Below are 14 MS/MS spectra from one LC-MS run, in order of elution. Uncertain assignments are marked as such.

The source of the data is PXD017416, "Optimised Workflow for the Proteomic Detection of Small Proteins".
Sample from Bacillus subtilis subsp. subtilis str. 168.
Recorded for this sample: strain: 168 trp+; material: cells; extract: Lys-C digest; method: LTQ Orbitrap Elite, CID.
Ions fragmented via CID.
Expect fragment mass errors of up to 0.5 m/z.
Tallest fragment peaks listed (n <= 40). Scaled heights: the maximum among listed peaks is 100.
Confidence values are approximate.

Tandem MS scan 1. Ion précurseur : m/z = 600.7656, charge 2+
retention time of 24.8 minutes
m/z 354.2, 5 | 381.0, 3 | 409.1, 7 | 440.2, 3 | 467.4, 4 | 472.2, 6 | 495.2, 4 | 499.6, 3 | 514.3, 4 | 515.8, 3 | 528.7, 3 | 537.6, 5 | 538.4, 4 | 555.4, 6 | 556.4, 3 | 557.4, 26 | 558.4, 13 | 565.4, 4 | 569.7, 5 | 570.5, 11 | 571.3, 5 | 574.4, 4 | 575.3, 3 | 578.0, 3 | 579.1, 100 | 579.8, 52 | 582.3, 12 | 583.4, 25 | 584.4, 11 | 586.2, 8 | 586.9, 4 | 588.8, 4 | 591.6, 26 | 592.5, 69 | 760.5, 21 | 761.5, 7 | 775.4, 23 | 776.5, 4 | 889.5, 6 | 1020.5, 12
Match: [Carbamyl]-HMNPC[Carbamidomethyl]GVGTGK
Estimated confidence: 0.40
Other possibilities: other (0.60)
Measured neutral mass: 1199.517 Da
Matched peaks:
| m/z | ion |
|---|---|
| 775.4 | y8 |
| 889.5 | y9 |
| 1020.5 | y10 |
| 409.1 | b3-NH3 |
| 495.2 | a4 |
| 591.6 | precursor-H2O++ |
| 776.5 | y8 isotope |

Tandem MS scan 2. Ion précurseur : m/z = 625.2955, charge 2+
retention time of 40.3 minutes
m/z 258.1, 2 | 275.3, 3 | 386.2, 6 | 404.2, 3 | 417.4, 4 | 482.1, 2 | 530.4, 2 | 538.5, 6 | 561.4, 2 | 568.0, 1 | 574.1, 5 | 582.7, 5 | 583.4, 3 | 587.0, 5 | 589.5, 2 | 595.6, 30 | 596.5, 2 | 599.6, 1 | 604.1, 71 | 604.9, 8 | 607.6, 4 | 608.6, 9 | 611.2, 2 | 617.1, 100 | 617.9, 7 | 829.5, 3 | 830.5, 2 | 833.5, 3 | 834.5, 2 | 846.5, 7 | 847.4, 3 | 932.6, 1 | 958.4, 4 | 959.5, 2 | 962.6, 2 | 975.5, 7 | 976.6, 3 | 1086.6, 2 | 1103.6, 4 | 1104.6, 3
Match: [Carbamyl]-MLEGRTDEQK
Estimated confidence: 0.90
PTMs: carbamylation on the N-terminus
Chemical formula: C49H84N16O20S
Theoretical neutral mass: 1248.5769 Da
Matched intensity: 19%
Protein match: 2-hydroxymuconate tautomerase (ywhB, P70994)
Measured neutral mass: 1248.576 Da
Matched peaks:
| m/z | ion |
|---|---|
| 275.3 | y2 |
| 404.2 | y3 |
| 833.5 | y7 |
| 962.6 | y8 |
| 538.5 | y9++ |
| 846.5 | b7 |
| 975.5 | b8 |
| 1103.6 | b9 |
| 258.1 | y2-NH3 |
| 386.2 | y3-H2O |
| 829.5 | b7-NH3 |
| 958.4 | b8-NH3 |
| 830.5 | b7-NH3 isotope |
| 847.4 | b7 isotope |
| 959.5 | b8-NH3 isotope |
| 976.6 | b8 isotope |
| 1104.6 | b9 isotope |

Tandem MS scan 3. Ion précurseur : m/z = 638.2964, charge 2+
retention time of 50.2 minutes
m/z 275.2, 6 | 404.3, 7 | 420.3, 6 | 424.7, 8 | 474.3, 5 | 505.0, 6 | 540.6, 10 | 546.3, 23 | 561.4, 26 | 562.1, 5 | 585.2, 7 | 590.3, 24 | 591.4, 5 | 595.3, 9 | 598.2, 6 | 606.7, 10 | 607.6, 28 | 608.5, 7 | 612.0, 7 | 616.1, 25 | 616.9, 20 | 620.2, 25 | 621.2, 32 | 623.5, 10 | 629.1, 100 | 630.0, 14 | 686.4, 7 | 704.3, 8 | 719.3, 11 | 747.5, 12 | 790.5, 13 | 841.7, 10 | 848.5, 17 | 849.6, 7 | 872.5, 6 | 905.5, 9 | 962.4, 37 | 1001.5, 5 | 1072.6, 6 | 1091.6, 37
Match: unassigned
Measured neutral mass: 1274.578 Da

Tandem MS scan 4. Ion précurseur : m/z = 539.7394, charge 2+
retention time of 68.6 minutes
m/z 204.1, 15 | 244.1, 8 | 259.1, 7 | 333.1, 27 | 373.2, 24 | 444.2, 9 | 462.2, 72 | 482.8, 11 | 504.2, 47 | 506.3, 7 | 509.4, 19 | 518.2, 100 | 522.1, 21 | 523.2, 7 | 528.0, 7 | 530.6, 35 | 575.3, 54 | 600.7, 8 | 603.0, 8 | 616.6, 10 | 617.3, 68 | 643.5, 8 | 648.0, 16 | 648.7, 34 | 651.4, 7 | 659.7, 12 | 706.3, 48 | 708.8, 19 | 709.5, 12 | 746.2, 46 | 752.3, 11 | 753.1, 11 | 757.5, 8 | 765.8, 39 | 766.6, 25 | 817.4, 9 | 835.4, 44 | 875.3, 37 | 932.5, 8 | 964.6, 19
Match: [Carbamyl]-AEEMIEEGK
Estimated confidence: 0.90
PTMs: carbamylation on the N-terminus
Chemical formula: C43H71N11O19S
Theoretical neutral mass: 1077.4648 Da
Matched intensity: 59%
Protein match: Transaldolase (tal, P19669)
Measured neutral mass: 1077.464 Da
Matched peaks:
| m/z | ion |
|---|---|
| 204.1 | y2 |
| 333.1 | y3 |
| 462.2 | y4 |
| 575.3 | y5 |
| 706.3 | y6 |
| 835.4 | y7 |
| 964.6 | y8 |
| 482.8 | y8++ |
| 244.1 | b2 |
| 373.2 | b3 |
| 504.2 | b4 |
| 617.3 | b5 |
| 746.2 | b6 |
| 875.3 | b7 |
| 444.2 | y4-H2O |
| 817.4 | y7-H2O |
| 530.6 | precursor-H2O++ |

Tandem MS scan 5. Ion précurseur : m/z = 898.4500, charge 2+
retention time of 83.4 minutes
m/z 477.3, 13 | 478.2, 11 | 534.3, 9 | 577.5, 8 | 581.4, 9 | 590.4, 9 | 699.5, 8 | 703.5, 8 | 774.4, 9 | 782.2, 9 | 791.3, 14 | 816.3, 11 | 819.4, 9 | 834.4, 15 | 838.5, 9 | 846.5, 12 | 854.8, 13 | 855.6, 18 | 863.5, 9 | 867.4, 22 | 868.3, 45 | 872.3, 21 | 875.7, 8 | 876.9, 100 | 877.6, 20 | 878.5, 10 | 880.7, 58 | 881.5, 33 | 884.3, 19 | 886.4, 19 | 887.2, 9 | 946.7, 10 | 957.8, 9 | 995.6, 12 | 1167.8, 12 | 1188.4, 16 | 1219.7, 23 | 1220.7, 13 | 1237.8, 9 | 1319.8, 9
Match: unassigned
Measured neutral mass: 1794.885 Da

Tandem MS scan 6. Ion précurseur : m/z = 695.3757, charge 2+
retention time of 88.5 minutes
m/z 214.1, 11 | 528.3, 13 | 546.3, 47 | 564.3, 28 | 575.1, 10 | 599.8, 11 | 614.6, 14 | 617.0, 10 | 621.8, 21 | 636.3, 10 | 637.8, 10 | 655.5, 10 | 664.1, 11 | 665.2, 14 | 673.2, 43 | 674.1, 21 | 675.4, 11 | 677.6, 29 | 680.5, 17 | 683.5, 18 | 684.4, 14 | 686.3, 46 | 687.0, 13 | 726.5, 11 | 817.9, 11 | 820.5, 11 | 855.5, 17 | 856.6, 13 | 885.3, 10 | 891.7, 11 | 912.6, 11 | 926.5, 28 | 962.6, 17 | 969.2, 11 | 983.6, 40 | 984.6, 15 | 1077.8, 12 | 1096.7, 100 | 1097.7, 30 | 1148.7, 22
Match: [Carbamidomethyl]-ALADAAREAGLKF
Estimated confidence: 0.65
Other possibilities: other (0.35)
Measured neutral mass: 1388.737 Da
Matched peaks:
| m/z | ion |
|---|---|
| 820.5 | y7 |
| 891.7 | y8 |
| 962.6 | y9 |
| 1077.8 | y10 |
| 1148.7 | y11 |
| 575.1 | y11++ |
| 726.5 | b7 |
| 855.5 | b8 |
| 926.5 | b9 |
| 983.6 | b10 |
| 1096.7 | b11 |
| 214.1 | a2 |
| 686.3 | precursor-H2O++ |
| 984.6 | b10 isotope |
| 1097.7 | b11 isotope |

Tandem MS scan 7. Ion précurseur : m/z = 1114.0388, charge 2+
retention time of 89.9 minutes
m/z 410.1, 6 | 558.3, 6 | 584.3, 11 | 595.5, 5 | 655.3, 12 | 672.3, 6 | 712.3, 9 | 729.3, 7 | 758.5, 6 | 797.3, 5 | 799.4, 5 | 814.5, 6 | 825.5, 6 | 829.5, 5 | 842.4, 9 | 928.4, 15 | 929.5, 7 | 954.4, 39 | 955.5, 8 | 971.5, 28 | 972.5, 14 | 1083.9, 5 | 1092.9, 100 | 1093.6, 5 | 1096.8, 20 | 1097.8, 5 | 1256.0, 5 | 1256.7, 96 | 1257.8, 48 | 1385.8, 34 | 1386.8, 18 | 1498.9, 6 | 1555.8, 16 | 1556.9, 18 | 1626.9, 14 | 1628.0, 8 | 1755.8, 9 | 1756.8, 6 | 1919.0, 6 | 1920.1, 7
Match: [Carbamyl]-HQYEAGLEPQTTAYTFTVK
Estimated confidence: 0.90
PTMs: carbamylation on the N-terminus
Chemical formula: C100H147N25O33
Theoretical neutral mass: 2226.0593 Da
Matched intensity: 70%
Protein match: D-alanine aminotransferase (dat, O07597)
Measured neutral mass: 2226.063 Da
Matched peaks:
| m/z | ion |
|---|---|
| 595.5 | y5 |
| 758.5 | y6 |
| 829.5 | y7 |
| 1256.7 | y11 |
| 1385.8 | y12 |
| 1498.9 | y13 |
| 1555.8 | y14 |
| 1626.9 | y15 |
| 1755.8 | y16 |
| 1919.0 | y17 |
| 672.3 | b5 |
| 729.3 | b6 |
| 842.4 | b7 |
| 971.5 | b8 |
| 584.3 | b4-NH3 |
| 655.3 | b5-NH3 |
| 712.3 | b6-NH3 |
| 825.5 | b7-NH3 |
| 954.4 | b8-NH3 |
| 955.5 | b8-NH3 isotope |
| 972.5 | b8 isotope |
| 1257.8 | y11 isotope |
| 1386.8 | y12 isotope |
| 1556.9 | y14 isotope |
| 1628.0 | y15 isotope |
| 1756.8 | y16 isotope |
| 1920.1 | y17 isotope |

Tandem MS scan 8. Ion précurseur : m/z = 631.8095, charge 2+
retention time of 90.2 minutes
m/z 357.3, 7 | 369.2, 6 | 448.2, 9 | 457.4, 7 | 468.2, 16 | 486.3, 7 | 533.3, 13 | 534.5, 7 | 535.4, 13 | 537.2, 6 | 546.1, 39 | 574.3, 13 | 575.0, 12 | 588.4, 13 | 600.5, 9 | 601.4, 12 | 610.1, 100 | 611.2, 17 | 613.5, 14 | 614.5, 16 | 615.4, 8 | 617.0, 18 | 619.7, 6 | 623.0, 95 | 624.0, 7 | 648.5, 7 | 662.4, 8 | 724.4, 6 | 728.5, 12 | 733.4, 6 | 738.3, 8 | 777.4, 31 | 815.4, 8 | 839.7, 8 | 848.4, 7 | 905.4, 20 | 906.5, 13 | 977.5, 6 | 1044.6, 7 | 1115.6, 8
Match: [Carbamyl]-IETVEISDDAK
Estimated confidence: 0.85
Other possibilities: other (0.15)
PTMs: carbamylation on the N-terminus
Chemical formula: C52H87N13O23
Theoretical neutral mass: 1261.6038 Da
Matched intensity: 35%
Protein match: DNA-directed RNA polymerase subunit alpha (rpoA, P20429)
Measured neutral mass: 1261.604 Da
Matched peaks:
| m/z | ion |
|---|---|
| 448.2 | y4 |
| 535.4 | y5 |
| 648.5 | y6 |
| 777.4 | y7 |
| 977.5 | y9 |
| 486.3 | b4 |
| 615.4 | b5 |
| 728.5 | b6 |
| 815.4 | b7 |
| 369.2 | b3-H2O |
| 468.2 | b4-H2O |
| 623.0 | precursor-H2O++ |

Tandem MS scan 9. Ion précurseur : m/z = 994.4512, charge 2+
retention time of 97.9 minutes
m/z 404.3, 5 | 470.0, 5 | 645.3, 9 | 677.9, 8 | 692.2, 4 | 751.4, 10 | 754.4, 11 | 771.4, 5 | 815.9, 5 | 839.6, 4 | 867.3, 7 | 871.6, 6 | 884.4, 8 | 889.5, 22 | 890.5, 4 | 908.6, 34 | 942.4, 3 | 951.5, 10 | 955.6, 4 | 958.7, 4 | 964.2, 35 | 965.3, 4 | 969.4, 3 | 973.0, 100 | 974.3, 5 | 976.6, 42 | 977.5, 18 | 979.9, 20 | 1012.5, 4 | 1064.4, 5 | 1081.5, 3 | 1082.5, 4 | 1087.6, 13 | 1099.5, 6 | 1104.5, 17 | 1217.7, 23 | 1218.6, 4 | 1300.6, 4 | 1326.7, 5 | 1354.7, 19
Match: [Carbamyl]-EGQEFHLQSPFGPSPC[Carbamidomethyl]K
Estimated confidence: 0.85
Other possibilities: other (0.15)
PTMs: carbamylation on the N-terminus and carbamidomethylation on C16
Chemical formula: C87H126N24O28S
Theoretical neutral mass: 1986.8894 Da
Matched intensity: 57%
Protein match: Uncharacterized protein YndB (yndB, O31806)
Measured neutral mass: 1986.888 Da
Matched peaks:
| m/z | ion |
|---|---|
| 404.3 | y3 |
| 645.3 | y6 |
| 889.5 | y8 |
| 976.6 | y9 |
| 1104.5 | y10 |
| 1217.7 | y11 |
| 1354.7 | y12 |
| 677.9 | y12++ |
| 751.4 | y13++ |
| 815.9 | y14++ |
| 908.6 | y16++ |
| 771.4 | b6 |
| 884.4 | b7 |
| 1012.5 | b8 |
| 1099.5 | b9 |
| 1087.6 | y10-NH3 |
| 754.4 | b6-NH3 |
| 867.3 | b7-NH3 |
| 1081.5 | b9-H2O |
| 1082.5 | b9-NH3 |
| 1326.7 | b11-NH3 |
| 890.5 | y8 isotope |
| 977.5 | y9 isotope |
| 1218.6 | y11 isotope |

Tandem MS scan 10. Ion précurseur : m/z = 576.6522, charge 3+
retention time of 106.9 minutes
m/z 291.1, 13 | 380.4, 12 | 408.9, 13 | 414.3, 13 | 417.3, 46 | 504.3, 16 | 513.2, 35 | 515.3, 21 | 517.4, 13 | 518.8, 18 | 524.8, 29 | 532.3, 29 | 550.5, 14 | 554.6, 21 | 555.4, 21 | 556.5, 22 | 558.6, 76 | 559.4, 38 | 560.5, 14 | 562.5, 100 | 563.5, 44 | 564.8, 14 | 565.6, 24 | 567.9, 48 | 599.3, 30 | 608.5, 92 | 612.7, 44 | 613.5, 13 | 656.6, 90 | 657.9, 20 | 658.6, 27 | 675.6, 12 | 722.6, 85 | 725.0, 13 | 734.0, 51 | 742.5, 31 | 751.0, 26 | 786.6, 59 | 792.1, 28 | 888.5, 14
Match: [Carbamyl]-IQEVVSNVGRVSGNVK
Estimated confidence: 0.85
Other possibilities: other (0.15)
PTMs: carbamylation on the N-terminus
Chemical formula: C72H126N24O25
Theoretical neutral mass: 1726.9326 Da
Matched intensity: 49%
Protein match: ATP synthase gamma chain (atpG, P37810)
Measured neutral mass: 1726.935 Da
Matched peaks:
| m/z | ion |
|---|---|
| 417.3 | y4 |
| 504.3 | y5 |
| 380.4 | y7++ |
| 408.9 | y8++ |
| 515.3 | y10++ |
| 558.6 | y11++ |
| 608.5 | y12++ |
| 657.9 | y13++ |
| 722.6 | y14++ |
| 786.6 | y15++ |
| 524.8 | y15+++ |
| 414.3 | b3 |
| 513.2 | b4 |
| 612.7 | b11++ |
| 656.6 | b12++ |

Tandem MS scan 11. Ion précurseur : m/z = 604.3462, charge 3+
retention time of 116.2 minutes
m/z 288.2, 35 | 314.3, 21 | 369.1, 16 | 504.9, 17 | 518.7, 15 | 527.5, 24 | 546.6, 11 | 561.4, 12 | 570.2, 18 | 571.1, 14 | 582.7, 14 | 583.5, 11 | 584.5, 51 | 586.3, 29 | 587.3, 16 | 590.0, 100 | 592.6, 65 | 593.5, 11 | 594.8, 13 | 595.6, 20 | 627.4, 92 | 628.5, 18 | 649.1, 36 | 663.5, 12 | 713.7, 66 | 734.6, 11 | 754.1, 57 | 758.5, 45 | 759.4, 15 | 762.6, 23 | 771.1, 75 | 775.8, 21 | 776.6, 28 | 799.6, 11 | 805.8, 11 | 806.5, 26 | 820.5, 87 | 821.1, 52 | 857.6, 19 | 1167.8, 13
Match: K[Carbamyl]VDELGRIVMPIELR
Estimated confidence: 0.55
Other possibilities: [Carbamyl]-KVDELGRIVMPIELR (0.35)
The fragments leave the site open.
Protein match: Putative transition state regulator Abh (abh, P39758)
Measured neutral mass: 1810.017 Da
Matched peaks (best match):
| m/z | ion |
|---|---|
| 288.2 | y2 |
| 627.4 | y5 |
| 314.3 | y5++ |
| 758.5 | y6 |
| 857.6 | y7 |
| 592.6 | y10++ |
| 649.1 | y11++ |
| 713.7 | y12++ |
| 771.1 | y13++ |
| 820.5 | y14++ |
| 527.5 | b9++ |
| 546.6 | b14+++ |
| 628.5 | y5 isotope |
| 759.4 | y6 isotope |

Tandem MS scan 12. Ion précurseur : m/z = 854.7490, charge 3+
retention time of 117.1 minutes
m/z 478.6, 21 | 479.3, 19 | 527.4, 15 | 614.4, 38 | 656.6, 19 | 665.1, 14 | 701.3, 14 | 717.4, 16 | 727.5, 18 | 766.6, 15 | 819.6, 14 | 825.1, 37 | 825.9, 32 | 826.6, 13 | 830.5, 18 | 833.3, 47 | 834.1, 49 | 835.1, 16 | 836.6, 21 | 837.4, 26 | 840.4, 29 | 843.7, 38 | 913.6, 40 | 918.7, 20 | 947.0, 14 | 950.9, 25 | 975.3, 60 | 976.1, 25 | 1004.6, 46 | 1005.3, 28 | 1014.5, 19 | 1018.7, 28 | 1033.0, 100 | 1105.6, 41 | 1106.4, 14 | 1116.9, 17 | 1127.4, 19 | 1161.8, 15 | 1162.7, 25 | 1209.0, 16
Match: none found
Measured neutral mass: 2561.225 Da

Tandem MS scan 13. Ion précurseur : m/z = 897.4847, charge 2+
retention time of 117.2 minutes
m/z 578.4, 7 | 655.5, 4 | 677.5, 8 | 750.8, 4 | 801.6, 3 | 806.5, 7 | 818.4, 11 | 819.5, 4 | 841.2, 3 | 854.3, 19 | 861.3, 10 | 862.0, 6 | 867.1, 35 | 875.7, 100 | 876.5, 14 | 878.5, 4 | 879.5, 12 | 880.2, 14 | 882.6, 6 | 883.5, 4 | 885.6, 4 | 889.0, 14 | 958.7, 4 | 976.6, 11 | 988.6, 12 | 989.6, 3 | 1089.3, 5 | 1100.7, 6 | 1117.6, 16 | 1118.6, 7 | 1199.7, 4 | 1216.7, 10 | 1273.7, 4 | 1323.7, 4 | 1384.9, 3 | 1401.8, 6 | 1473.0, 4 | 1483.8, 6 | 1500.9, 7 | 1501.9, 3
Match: [Carbamyl]-GTIRFAEGIEVGQVFK
Estimated confidence: 0.85
Other possibilities: other (0.15)
PTMs: carbamylation on the N-terminus
Chemical formula: C81H128N22O24
Theoretical neutral mass: 1792.9472 Da
Matched intensity: 60%
Protein match: Proline--tRNA ligase (proS, O31755)
Measured neutral mass: 1792.955 Da
Matched peaks:
| m/z | ion |
|---|---|
| 578.4 | y5 |
| 677.5 | y6 |
| 806.5 | y7 |
| 976.6 | y9 |
| 1323.7 | y12 |
| 818.4 | b7 |
| 875.7 | b8 |
| 988.6 | b9 |
| 1117.6 | b10 |
| 1216.7 | b11 |
| 1273.7 | b12 |
| 1401.8 | b13 |
| 1500.9 | b14 |
| 958.7 | y9-H2O |
| 1100.7 | b10-NH3 |
| 1199.7 | b11-NH3 |
| 1384.9 | b13-NH3 |
| 1483.8 | b14-NH3 |
| 819.5 | b7 isotope |
| 989.6 | b9 isotope |
| 1118.6 | b10 isotope |
| 1501.9 | b14 isotope |

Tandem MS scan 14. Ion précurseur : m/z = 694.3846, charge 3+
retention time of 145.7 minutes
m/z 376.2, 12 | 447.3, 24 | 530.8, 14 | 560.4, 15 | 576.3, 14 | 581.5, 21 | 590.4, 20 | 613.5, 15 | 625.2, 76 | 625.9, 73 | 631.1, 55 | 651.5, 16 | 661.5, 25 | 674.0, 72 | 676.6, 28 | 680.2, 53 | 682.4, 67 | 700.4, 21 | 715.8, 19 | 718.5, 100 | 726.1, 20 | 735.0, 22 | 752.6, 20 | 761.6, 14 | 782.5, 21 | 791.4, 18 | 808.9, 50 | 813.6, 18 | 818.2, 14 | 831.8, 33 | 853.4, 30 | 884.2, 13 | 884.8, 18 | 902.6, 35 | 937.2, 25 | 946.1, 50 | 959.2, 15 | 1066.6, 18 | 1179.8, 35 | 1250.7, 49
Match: [Carbamyl]-FPLVLGGDHSIAIGTLAGTAK
Estimated confidence: 0.85
Other possibilities: other (0.15)
PTMs: carbamylation on the N-terminus
Chemical formula: C94H153N25O28
Theoretical neutral mass: 2080.1317 Da
Matched intensity: 68%
Protein match: Arginase (rocF, P39138)
Measured neutral mass: 2080.132 Da
Matched peaks:
| m/z | ion |
|---|---|
| 376.2 | y4 |
| 447.3 | y5 |
| 560.4 | y6 |
| 661.5 | y7 |
| 718.5 | y8 |
| 902.6 | y10 |
| 735.0 | y16++ |
| 791.4 | y17++ |
| 946.1 | y20++ |
| 631.1 | y20+++ |
| 613.5 | b5 |
| 1066.6 | b10 |
| 1179.8 | b11 |
| 590.4 | b11++ |
| 1250.7 | b12 |
| 625.9 | b12++ |
| 682.4 | b13++ |
| 761.6 | b15++ |
| 818.2 | b16++ |
| 853.4 | b17++ |
| 700.4 | y8-H2O |
| 813.6 | y9-H2O |
| 726.1 | y16-H2O++ |
| 782.5 | y17-H2O++ |
| 937.2 | y20-H2O++ |
| 581.5 | b11-H2O++ |
| 752.6 | b15-H2O++ |
| 959.2 | b20-H2O++ |